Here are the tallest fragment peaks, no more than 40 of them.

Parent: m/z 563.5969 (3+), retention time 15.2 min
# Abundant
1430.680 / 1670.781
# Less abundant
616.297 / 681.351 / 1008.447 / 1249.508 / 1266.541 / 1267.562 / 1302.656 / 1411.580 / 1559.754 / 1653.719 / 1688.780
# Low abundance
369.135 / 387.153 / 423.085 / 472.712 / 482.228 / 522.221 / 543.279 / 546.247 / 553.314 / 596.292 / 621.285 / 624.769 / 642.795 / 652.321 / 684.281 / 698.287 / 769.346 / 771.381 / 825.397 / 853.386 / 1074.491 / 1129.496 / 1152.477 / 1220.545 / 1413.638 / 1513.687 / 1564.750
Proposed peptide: EEQAQREHEEYLK, high, 99%
Calculated monoisotopic mass: 1687.7802 Da | Precursor error: -6.7 ppm | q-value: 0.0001 | Organism: Homo sapiens | Neutral mass: 1687.769 Da | Order not shown by the fragments: Q5-H8, Y11-K13
Ion assignments: 681.351 -> y5; 616.297 -> y9(2+); 1302.656 -> y10 +A; 1430.680 -> y11 +Q; 1559.754 -> y12 +E; 387.153 -> b3 +EEQ; 1008.447 -> b8; 1266.541 -> b10 +EE; 543.279 -> y8-H2O(2+); 771.381 -> y12-H2O(2+); 369.135 -> b3-H2O; 853.386 -> b7-H2O; 1249.508 -> b10-NH3; 624.769 -> b10-H2O(2+); 1411.580 -> b11-H2O

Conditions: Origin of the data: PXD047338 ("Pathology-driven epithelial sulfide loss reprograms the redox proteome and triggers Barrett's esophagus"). Source species: Homo sapiens. Digestion of the proteins employed trypsin. Recorded on timsTOF Pro 2.